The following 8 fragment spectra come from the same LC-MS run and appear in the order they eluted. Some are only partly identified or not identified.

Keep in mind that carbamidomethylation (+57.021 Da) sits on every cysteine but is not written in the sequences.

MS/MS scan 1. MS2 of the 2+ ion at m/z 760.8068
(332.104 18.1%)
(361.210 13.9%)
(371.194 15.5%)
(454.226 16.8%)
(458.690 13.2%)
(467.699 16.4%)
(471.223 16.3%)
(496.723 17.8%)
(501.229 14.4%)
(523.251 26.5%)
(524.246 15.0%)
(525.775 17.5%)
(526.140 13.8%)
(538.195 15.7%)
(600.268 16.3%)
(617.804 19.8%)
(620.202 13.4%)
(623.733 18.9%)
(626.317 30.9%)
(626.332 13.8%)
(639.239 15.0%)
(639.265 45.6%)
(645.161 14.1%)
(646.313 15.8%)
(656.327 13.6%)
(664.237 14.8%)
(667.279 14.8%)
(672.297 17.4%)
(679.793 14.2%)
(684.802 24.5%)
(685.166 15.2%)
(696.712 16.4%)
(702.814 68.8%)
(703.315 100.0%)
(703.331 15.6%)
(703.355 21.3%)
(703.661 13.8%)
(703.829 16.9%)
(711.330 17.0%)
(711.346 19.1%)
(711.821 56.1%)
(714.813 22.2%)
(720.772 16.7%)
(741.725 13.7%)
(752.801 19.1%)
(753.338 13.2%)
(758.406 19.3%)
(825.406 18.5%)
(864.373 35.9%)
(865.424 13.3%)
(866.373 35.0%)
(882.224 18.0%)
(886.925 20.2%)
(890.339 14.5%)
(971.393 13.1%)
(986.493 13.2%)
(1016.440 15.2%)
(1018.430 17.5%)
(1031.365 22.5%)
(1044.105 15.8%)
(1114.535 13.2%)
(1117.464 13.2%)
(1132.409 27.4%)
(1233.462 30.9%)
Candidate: TSVTTS[+79.9663]PQSDMMR
Confidence in the match: 98%
Alternative assignments: nothing close
Chemical formula: C56H98N17O26PS2
Observed mass: 1519.599 Da
Stretches of unproven order: T1-V3, P7-Q8, S9-R13
Fragment matches:
y5: 639.27
y7: 864.37
y8: 1031.37
y9: 1132.41
y10: 1233.46
b4-H2O: 371.19
b6-H2O: 639.24
b7-H3PO4: 656.33
b11-H3PO4: 1117.46
precursor-H3PO4^2: 711.82

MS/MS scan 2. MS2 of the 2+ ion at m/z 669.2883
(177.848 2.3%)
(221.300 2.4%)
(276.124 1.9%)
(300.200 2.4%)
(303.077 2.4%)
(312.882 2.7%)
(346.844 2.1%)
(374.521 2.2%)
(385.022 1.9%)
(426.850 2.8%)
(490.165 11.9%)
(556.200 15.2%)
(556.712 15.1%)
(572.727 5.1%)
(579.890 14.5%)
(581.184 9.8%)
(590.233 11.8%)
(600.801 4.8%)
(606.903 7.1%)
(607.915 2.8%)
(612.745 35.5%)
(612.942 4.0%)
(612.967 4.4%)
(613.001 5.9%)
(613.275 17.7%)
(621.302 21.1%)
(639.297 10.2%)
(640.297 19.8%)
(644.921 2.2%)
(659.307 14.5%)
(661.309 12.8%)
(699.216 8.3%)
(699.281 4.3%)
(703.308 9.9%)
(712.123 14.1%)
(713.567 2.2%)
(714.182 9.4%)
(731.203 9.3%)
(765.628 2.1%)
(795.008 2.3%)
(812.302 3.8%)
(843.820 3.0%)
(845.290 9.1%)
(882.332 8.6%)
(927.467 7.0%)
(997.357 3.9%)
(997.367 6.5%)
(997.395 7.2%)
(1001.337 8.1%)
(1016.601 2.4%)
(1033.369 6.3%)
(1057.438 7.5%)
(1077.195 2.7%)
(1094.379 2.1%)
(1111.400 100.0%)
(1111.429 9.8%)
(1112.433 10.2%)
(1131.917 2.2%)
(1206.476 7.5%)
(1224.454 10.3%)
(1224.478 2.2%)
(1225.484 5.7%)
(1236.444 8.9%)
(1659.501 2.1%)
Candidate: IINDY[+79.9663]EEFSK
Confidence in the match: 99%
Alternative assignments: nothing close
Chemical formula: C57H85N12O23P
Observed mass: 1336.562 Da
Stretches of unproven order: E6-K10
Fragment matches:
y5: 639.30
y6: 882.33
y7: 997.36
y8: 1111.40
y8^2: 556.20
y9: 1224.48
y9^2: 612.75
b5: 699.28
y8-NH3: 1094.38
y9-H2O: 1206.48

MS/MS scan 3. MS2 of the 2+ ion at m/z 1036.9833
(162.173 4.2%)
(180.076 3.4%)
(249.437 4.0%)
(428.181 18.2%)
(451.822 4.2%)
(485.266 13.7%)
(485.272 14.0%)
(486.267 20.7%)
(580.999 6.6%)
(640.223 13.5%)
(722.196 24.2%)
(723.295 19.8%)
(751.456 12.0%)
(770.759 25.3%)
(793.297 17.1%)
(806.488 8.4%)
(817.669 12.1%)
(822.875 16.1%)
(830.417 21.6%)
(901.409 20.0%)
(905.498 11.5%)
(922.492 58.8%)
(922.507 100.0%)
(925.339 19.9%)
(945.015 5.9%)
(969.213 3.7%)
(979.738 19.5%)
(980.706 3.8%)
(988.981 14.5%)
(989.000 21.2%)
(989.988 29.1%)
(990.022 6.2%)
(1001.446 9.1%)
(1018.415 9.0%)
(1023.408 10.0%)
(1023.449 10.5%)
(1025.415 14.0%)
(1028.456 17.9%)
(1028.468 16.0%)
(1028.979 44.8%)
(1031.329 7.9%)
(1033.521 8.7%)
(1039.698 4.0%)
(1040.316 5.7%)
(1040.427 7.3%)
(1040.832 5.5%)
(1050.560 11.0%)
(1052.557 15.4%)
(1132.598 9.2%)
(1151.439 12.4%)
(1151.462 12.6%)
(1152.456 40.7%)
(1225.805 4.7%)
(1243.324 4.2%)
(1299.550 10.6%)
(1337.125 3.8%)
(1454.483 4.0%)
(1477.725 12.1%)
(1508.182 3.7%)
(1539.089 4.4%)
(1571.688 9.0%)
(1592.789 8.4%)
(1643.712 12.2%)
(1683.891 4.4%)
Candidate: ALSGTS[+79.9663]PDDVQPGPSVGPPSK
Confidence in the match: 70%
Alternative assignments: ALSGT[+79.9663]SPDDVQPGPSVGPPSK - 15%
Same sequence; the site is what is uncertain.
Observed mass: 2071.952 Da
Fragment matches (top candidate):
y5: 485.27
y10: 922.51
y11: 1050.56
y16: 1643.71
y18^2: 901.41
y20^2: 1001.45
b10: 1023.41
b11: 1151.46
y11-NH3: 1033.52
y12-NH3: 1132.60
b16-NH3: 1571.69
precursor-NH3^2: 1028.47

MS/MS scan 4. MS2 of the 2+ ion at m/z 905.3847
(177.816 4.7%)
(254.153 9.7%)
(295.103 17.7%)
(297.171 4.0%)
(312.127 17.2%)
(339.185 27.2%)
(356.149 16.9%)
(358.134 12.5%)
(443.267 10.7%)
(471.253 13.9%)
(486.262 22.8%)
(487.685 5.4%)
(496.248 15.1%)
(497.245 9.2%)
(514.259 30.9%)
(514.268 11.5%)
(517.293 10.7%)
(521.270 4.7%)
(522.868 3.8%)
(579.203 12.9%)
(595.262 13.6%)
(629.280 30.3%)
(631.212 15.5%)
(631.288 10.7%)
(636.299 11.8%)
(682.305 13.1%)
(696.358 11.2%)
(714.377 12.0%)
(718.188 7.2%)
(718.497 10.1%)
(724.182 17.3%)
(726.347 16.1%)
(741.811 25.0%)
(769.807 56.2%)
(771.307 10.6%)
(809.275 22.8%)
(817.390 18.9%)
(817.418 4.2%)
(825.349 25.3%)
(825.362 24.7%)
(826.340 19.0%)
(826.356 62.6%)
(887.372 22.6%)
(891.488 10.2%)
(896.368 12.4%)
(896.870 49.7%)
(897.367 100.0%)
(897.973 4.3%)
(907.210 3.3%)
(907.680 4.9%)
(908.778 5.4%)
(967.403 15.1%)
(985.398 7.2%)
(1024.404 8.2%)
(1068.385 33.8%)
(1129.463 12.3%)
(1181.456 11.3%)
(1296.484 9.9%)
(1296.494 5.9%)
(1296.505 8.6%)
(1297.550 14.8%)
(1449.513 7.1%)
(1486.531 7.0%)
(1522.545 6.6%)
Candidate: ASLNGADIY[+79.9663]SGCCTLK
Confidence in the match: 99%
Alternative assignments: nothing close
Chemical formula: C71H117N20O29PS2
Observed mass: 1808.755 Da
Stretches of unproven order: A1-S2, N4-A6, S10-G11, T14-K16
Fragment matches:
y4: 521.27
y7: 825.36
y8: 1068.39
y9: 1181.46
y10: 1296.51
y13^2: 769.81
y14^2: 826.34
b6: 514.26
b7: 629.28
b9: 985.40
b11: 1129.46
b13: 1449.51
b3-H2O: 254.15
b6-H2O: 496.25
b6-NH3: 497.25
b9-H2O: 967.40
a6: 486.26
precursor-H2O^2: 896.37
precursor-NH3^2: 896.87
internal NGAD: 358.13
precursor-NH3^2 M+1: 897.37

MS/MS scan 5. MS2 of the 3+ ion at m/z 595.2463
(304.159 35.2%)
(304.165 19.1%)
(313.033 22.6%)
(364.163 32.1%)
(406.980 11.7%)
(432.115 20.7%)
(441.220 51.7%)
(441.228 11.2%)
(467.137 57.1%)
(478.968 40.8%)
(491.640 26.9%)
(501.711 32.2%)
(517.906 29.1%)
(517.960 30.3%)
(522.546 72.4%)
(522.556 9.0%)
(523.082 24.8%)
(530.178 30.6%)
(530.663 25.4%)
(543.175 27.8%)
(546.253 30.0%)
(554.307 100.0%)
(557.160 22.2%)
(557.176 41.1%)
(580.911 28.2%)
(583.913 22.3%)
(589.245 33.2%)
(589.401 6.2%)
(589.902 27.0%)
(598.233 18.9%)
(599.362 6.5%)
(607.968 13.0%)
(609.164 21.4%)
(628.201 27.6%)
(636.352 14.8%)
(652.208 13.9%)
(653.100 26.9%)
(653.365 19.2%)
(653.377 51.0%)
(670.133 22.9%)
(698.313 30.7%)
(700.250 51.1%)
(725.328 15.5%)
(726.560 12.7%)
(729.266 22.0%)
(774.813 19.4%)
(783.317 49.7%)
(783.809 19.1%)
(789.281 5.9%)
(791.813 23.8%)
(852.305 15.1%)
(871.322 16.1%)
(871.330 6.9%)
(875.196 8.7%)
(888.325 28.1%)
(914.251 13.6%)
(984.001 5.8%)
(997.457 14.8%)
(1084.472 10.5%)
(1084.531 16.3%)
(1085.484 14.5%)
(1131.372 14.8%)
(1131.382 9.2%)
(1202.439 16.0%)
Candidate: AFTHY[+79.9663]STY[+79.9663]VLHER
Confidence in the match: 95%
Alternative assignments: nothing close
Chemical formula: C75H108N20O27P2
Observed mass: 1782.717 Da
Stretches of unproven order: A1-F2, T3-Y5, E12-R13
Fragment matches:
y2: 304.16
y3: 441.22
y4: 554.31
y5: 653.38
y7: 997.46
y8: 1084.47
y11^2: 783.32
y11^3: 522.55
b5: 700.25
b7: 888.33
b8: 1131.37
y5-NH3: 636.35
y11-NH3^2: 774.81
b8-H2O^2: 557.18
precursor-H2O^3: 589.25
internal Y[+79.9663]ST: 432.12

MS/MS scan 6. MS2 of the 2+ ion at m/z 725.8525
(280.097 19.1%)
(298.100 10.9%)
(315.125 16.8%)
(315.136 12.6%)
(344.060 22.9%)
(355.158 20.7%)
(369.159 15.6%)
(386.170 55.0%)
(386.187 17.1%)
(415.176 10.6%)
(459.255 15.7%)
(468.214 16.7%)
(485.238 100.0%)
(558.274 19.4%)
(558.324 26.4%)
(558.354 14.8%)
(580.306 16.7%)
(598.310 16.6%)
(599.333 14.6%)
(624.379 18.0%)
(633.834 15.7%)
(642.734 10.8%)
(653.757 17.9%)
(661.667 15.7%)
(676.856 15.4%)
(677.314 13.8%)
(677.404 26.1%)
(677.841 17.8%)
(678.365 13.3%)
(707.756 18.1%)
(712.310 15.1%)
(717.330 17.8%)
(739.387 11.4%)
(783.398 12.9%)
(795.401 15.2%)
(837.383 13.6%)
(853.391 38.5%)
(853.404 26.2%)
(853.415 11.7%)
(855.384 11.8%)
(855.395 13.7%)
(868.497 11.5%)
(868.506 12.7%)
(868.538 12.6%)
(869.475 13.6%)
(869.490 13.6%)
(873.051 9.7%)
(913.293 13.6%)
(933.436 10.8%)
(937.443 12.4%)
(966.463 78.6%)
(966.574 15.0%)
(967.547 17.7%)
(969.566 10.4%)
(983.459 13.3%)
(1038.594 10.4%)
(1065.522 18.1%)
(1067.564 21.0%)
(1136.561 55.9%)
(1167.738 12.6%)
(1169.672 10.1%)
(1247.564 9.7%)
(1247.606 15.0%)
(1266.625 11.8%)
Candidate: NAEAVLQS[+79.9663]PGLSGK
Confidence in the match: 90%
Alternative assignments: nothing close
Chemical formula: C58H100N17O24P
Observed mass: 1449.690 Da
Stretches of unproven order: N1-E3, Q7-S8, P9-S12, G13-K14
Fragment matches:
y6: 558.32
y8: 853.39
y9: 966.46
y10: 1065.52
y11: 1136.56
b3: 315.13
b4: 386.17
b5: 485.24
b6: 598.31
b12: 1247.56
y9-H3PO4: 868.50
y10-H3PO4: 967.55
y11-H3PO4: 1038.59
y12-H2O: 1247.61
b3-NH3: 298.10
b5-NH3: 468.21
b6-H2O: 580.31
b8-H3PO4: 795.40
precursor-H3PO4^2: 676.86
precursor-NH3^2: 717.33

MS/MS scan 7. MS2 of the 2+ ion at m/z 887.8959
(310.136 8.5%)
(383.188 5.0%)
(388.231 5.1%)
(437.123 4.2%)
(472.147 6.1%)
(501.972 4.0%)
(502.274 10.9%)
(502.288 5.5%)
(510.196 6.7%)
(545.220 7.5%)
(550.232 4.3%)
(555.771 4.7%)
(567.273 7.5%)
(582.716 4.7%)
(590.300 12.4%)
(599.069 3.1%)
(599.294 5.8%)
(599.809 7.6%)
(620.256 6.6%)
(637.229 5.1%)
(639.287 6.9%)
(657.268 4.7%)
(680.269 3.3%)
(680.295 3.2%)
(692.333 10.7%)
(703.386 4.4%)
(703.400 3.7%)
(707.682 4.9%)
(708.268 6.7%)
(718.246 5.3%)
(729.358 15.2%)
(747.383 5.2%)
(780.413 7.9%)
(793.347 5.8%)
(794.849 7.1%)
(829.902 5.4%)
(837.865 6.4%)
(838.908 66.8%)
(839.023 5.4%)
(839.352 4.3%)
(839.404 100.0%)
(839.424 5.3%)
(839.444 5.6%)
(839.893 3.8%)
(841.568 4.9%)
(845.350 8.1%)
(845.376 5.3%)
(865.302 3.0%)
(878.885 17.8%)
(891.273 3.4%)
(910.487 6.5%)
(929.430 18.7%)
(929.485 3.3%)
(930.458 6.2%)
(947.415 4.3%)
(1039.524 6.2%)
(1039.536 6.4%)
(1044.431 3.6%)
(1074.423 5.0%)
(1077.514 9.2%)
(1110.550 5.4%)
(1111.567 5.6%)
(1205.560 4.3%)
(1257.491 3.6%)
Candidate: [-17.0265]-QLSADS[+79.9663]AEAHSLNVNR
Confidence in the match: 95%
Alternative assignments: nothing close
Chemical formula: C69H112N23O30P
Observed mass: 1773.777 Da
Stretches of unproven order: Q1-A4, H10-L12, V14-R16
Fragment matches:
y3: 388.23
y4: 502.27
y7: 839.44
y8: 910.49
y9: 1039.52
y10: 1110.55
y11^2: 639.29
b4: 383.19
b8: 865.30
y11-H3PO4^2: 590.30
b7-H2O: 718.25
precursor-H3PO4^2: 838.91
precursor-H2O^2: 878.89
precursor-H3PO4^2 M+1: 839.40

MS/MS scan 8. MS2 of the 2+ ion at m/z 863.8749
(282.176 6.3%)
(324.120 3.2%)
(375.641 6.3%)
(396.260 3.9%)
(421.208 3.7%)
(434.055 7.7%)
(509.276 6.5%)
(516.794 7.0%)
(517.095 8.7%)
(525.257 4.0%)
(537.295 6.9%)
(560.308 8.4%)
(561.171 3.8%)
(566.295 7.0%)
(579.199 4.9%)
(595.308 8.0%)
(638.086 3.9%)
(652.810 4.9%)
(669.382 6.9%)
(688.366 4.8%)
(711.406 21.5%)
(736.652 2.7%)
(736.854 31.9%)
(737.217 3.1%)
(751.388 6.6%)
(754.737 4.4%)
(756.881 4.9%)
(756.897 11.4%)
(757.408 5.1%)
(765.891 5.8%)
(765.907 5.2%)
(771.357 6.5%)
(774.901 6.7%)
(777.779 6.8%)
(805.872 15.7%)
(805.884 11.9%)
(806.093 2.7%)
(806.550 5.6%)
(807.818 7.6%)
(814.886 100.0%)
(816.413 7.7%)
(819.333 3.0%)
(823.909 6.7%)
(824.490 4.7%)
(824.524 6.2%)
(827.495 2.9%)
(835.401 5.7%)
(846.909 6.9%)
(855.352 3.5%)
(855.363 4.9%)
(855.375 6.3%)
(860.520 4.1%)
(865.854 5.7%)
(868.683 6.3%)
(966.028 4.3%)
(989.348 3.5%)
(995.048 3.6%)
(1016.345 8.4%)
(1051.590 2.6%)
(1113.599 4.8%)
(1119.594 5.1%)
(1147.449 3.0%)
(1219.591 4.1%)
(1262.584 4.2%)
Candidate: SS[+79.9663]PASS[+79.9663]PELPWRPR
Confidence in the match: 80%
Alternative assignments: S[+79.9663]SPASS[+79.9663]PELPWRPR - 5%
Same sequence; the site is what is uncertain.
Observed mass: 1725.735 Da
Fragment matches (top candidate):
y5: 711.41
y6: 824.49
y10^2: 652.81
y12^2: 736.85
b9: 1016.35
y8-H2O^2: 516.79
y9-H3PO4: 1119.59
y9-H3PO4^2: 560.31
y13-H3PO4^2: 771.36
precursor-H3PO4^2: 814.89
precursor-NH3^2: 855.36
internal PWRP: 537.30

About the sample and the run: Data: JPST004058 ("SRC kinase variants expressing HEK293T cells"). Derived from Homo sapiens. Conditions of this sample: strain: HEK293T; material: cell lysate; extract: TiO2 phosphopeptide enrichment. Proteins were cut into peptides with trypsin.